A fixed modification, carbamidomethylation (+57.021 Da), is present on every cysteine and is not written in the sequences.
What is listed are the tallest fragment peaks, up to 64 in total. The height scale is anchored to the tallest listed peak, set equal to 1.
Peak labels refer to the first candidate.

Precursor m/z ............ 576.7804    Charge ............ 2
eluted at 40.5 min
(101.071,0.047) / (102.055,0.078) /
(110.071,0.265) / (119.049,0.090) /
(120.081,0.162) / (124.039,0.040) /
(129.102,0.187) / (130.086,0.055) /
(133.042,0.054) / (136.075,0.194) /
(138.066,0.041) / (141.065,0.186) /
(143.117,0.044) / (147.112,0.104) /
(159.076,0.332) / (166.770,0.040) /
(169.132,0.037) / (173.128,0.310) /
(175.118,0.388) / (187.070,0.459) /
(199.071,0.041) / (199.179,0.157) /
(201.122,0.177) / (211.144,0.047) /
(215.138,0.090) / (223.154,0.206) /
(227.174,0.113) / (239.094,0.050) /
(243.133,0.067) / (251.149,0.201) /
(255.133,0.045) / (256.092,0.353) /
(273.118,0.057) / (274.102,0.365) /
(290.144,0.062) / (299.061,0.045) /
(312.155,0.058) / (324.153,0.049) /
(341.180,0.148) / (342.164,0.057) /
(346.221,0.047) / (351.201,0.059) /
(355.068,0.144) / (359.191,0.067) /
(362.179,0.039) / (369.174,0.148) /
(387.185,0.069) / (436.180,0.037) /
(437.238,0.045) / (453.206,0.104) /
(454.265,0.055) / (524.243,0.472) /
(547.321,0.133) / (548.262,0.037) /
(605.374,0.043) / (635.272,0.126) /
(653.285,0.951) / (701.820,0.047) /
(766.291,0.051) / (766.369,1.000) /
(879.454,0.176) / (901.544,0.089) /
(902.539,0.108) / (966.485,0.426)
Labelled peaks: 175.118: y1 +R; 290.144: y2 +D; 453.206: y3 +Y; 524.243: y4 +A; 653.285: y5 +E; 766.369: y6 +L; 879.454: y7 +L; 966.485: y8 +S; 548.262: y9++ +E; 187.070: b2 +GE; 274.102: b3 +S; 387.185: b4 +L; 273.118: y2-NH3; 436.180: y3-NH3; 635.272: y5-H2O; 256.092: b3-H2O; 369.174: b4-H2O; 159.076: a2; 359.191: a4; 173.128: int(SL-CO); 199.179: int(LL-CO); 201.122: int(SL); 215.138: int(LE-CO); 227.174: int(LL); 243.133: int(LE); 102.055: imm. E; 136.075: imm. Y
Candidates:
1. GESLLEAYDR (0.99)
Modifications: none
Molecular formula: C49H77N13O19
Precursor error: +0.3 ppm
Backbone bonds with an ion: 9 of 9
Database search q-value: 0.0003
Source protein: dihydropyrimidinase (LOC116307765, A0A6P8JAU8)
Residues: 107-116
Order not shown by the fragments: none

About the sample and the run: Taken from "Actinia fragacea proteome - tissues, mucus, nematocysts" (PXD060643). The origin of the sample is Actinia fragacea. Recorded for this sample: extract: SDT buffer protein extract, trypsin digest. The proteins underwent trypsin digestion. Mass spectrometer used: Q Exactive HF.